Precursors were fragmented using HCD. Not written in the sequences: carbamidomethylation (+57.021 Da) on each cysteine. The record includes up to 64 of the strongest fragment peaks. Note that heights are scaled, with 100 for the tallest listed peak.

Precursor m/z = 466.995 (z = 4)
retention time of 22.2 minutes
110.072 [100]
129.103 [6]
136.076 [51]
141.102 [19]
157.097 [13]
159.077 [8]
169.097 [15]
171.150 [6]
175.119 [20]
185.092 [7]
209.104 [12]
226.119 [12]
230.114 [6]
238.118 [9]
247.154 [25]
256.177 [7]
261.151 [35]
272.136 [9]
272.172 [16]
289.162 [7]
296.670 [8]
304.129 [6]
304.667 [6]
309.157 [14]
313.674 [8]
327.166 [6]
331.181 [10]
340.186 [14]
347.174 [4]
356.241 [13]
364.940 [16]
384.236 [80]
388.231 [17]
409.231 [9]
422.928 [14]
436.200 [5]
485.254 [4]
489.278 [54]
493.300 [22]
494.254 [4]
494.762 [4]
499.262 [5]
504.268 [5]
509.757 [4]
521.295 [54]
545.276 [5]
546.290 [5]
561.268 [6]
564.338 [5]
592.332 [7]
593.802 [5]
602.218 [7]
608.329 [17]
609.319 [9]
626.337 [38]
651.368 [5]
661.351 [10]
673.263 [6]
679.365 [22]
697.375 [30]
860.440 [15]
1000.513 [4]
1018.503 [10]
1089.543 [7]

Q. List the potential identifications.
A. RVQHASPAGTYAHTVNR
Probability: 0.99
Not ruled out: none found

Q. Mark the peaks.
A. 110.072 is H immonium, 136.076 is Y immonium, 141.102 is int. PA-CO, 157.097 is int. SP-CO, 159.077 is int. AS, 169.097 is int. PA, 175.119 is y1, 185.092 is int. SP, 209.104 is int. HA, 226.119 is int. PAG, 230.114 is int. AGT, 256.177 is b2, 261.151 is b4++, 272.136 is y2-NH3, 289.162 is y2, 296.670 is b5++, 304.667 is y5-H2O++, 313.674 is y5++, 327.166 is int. ASPA, 331.181 is b6-H2O++, 340.186 is b6++, 356.241 is a3, 384.236 is b3, 388.231 is y3, 489.278 is y4, 493.300 is a4, 504.268 is b4-NH3, 509.757 is y9++, 521.295 is b4, 545.276 is y10++, 561.268 is int. PAGTYA, 564.338 is a5, 592.332 is b5, 593.802 is y11++, 608.329 is y5-H2O, 626.337 is y5, 651.368 is a6, 661.351 is b6-H2O, 679.365 is b6, 697.375 is y6, 860.440 is y7, 1018.503 is y9, 1089.543 is y10

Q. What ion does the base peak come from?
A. m/z 110.072 is due to H immonium, that is, the immonium ion of histidine.

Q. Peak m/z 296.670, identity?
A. m/z 296.670 corresponds to b5++, i.e. the first 5 residues (RVQHA), charge 2+.